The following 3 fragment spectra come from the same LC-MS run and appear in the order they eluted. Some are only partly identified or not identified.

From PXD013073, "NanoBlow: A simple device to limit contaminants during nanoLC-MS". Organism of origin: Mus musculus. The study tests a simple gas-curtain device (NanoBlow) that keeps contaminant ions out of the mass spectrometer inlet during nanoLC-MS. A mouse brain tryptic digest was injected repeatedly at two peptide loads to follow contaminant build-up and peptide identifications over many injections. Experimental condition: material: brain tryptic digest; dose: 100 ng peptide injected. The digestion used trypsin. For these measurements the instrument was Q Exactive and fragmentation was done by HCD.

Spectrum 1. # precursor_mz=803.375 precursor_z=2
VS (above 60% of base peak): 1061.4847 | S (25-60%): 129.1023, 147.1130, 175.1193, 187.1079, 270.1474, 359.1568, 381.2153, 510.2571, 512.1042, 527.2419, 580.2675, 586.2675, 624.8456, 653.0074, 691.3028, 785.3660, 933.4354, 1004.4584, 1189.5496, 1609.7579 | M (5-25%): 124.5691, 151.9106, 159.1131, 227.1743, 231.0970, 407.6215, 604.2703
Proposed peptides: {"SVTEQGAELSNE[Carbamidomethyl]ER": "35%", "SVTEQGAELSNEE[Carbamidomethyl]R": "35%", "other": "30%"}
What each peak is (top candidate): [(159.1131, "a2"), (175.1193, "y1"), (187.1079, "b2"), (231.0970, "int TE"), (270.1474, "b3-H2O"), (359.1568, "int TEQ"), (527.2419, "b5-H2O"), (604.2703, "y4"), (691.3028, "y5"), (933.4354, "y7"), (1004.4584, "y8"), (1061.4847, "y9"), (1189.5496, "y10")]

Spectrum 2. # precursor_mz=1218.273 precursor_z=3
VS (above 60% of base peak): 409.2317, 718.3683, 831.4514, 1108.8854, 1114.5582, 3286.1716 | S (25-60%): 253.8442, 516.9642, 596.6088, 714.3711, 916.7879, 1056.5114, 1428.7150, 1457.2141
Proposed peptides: {"DVNPSILFSSQQEHQDTLALGGQAPADLPPDHPR at M+2": "20%", "DVNPSILFSSQQ[Deamidated]EHQDTLALGGQAPADLPPDHPR at M+1": "10%", "DVNPSILFSSQQEHQ[Deamidated]DTLALGGQAPADLPPDHPR at M+1": "5%", "DVNPSILFSSQ[Deamidated]QEHQDTLALGGQAPADLPPDHPR at M+1": "5%", "other": "60%"}
What each peak is (top candidate): [(409.2317, "y3"), (718.3683, "y6"), (831.4514, "y7"), (1114.5582, "y10")]

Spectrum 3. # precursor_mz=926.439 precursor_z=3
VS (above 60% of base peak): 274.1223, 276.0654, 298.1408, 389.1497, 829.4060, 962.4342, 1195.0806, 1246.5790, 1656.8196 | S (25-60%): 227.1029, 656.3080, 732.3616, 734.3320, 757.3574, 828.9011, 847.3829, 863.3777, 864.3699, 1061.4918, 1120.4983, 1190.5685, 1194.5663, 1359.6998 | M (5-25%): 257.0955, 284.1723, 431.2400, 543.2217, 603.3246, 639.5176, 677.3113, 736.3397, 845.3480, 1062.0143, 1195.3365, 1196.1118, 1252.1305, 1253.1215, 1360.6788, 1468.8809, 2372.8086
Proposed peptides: {"IC[Carbamidomethyl]DPGLTSFEPEALGNLVEGMDFHK at M+1": "60%", "IC[Carbamidomethyl]DPGLTSFEPEALGN[Deamidated]LVEGMDFHK": "10%", "other": "30%"}
What each peak is (top candidate): [(227.1029, "int EP"), (274.1223, "b2"), (276.0654, "int C[Carbamidomethyl]D"), (284.1723, "y2"), (298.1408, "int PEA"), (389.1497, "b3"), (431.2400, "y3"), (543.2217, "b5"), (656.3080, "b6"), (677.3113, "y5"), (734.3320, "y6"), (757.3574, "b7"), (828.9011, "y15++"), (829.4060, "y15++ M+1"), (845.3480, "y7-H2O"), (863.3777, "y7"), (962.4342, "y8"), (1120.4983, "b10"), (1194.5663, "y22++"), (1246.5790, "y11"), (1656.8196, "y15")]